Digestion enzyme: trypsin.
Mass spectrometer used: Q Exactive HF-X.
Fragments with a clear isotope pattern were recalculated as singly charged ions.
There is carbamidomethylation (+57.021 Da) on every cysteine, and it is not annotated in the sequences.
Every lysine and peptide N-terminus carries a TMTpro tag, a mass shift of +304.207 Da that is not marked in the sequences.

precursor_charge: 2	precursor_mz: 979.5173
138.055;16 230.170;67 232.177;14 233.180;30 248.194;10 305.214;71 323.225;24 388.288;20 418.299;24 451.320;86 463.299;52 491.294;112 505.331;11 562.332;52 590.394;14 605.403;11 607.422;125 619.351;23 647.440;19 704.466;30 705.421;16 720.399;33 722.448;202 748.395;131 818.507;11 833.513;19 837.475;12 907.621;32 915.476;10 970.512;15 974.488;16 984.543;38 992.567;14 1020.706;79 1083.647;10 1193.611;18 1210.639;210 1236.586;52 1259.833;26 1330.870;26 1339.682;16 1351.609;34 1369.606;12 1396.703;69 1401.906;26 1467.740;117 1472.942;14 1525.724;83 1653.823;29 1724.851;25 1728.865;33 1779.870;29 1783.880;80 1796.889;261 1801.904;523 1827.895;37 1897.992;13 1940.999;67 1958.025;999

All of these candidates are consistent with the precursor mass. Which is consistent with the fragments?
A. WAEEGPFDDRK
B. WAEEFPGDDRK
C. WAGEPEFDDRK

C - WAGEPEFDDRK. Matched ions (b and y): 12 for A, 10 for B and 16 for C.

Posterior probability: 99%
Assigned peaks:
p: 1958.025
y7: 1210.639
y3: 722.448
b4: 748.395
y2: 607.422
y10: 1467.740
b1: 491.294
y1: 451.320
tag ion: 305.214
y9: 1396.703
b2: 562.332
b8: 1236.586
a1: 463.299
y5: 984.543
b9: 1351.609
a4: 720.399
b3: 619.351
y7-NH3: 1193.611
b6: 974.488
y3-NH3: 705.421
y8: 1339.682
p-H2O^2: 970.512
y2-NH3: 590.394
y4: 837.475